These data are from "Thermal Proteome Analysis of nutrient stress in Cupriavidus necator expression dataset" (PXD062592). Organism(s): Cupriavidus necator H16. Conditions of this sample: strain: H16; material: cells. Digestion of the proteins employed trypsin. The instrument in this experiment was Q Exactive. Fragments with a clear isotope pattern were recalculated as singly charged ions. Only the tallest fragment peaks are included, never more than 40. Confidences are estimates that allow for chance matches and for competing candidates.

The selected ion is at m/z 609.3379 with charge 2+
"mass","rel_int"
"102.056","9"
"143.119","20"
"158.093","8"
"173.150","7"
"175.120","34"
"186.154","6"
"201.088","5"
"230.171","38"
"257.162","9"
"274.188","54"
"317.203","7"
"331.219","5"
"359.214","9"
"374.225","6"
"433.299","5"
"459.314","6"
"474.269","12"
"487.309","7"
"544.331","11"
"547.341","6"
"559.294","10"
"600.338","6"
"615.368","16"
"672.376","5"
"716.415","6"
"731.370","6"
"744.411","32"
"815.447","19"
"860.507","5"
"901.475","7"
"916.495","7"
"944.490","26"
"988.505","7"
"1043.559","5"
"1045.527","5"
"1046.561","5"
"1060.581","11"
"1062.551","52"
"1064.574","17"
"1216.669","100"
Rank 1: (tmt)-SGLGAEAEVR
P(correct): 99%
Lower-ranked matches: none close
PTMs: a TMT 6/10/11-plex tag on the N-terminus
Molecular formula: C48[13C]4H89N14[15N]O18
Calculated mass: 1216.6615 Da
Mass error: -0.2 ppm
Bond coverage: 9 of 9
Species: Cupriavidus necator
Residues the ladder does not order: none
Ion assignments: 102.06 is immonium E; 158.09 is y1-NH3; 175.12 is y1; 201.09 is internal AE; 230.17 is intact tag; 257.16 is y2-NH3; 274.19 is y2; 317.20 is b1; 374.23 is b2; 459.31 is a3; 474.27 is y4; 487.31 is b3; 544.33 is b4; 600.34 is precursor-H2O++; 615.37 is b5; 716.42 is a6; 731.37 is y7; 744.41 is b6; 815.45 is b7; 901.48 is y9; 916.50 is a8; 944.49 is b8; 1043.56 is b9